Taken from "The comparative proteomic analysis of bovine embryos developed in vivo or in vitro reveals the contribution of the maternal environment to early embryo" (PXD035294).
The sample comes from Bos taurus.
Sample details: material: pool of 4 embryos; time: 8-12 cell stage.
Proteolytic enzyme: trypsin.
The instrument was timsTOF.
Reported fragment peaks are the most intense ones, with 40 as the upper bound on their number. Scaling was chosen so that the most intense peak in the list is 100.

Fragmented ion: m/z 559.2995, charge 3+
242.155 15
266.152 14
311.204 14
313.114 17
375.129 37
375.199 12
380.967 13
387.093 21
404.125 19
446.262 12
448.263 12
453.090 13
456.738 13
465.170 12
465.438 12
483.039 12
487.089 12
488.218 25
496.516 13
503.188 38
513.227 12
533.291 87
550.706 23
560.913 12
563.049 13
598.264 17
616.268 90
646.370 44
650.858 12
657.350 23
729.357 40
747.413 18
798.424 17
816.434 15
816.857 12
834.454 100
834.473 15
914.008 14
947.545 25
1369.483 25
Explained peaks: 375.129 internal DC(+57.02)V | 387.093 b3-NH3 | 404.125 b3 | 446.262 y4 | 488.218 internal DC(+57.02)VL | 503.188 b4 | 533.291 y5 | 598.264 b5-H2O | 616.268 b5 | 646.370 y6 | 729.357 b6 | 747.413 y7 | 816.434 y8-H2O | 834.454 y8 | 947.545 y9
Ranking:
1. QDC(+57.02)VLLLSTISLGEK (99%)
PTMs: carbamidomethylation on C3
Matched intensity: 62%
Bond coverage: 9 of 14
Observed mass: 1674.877 Da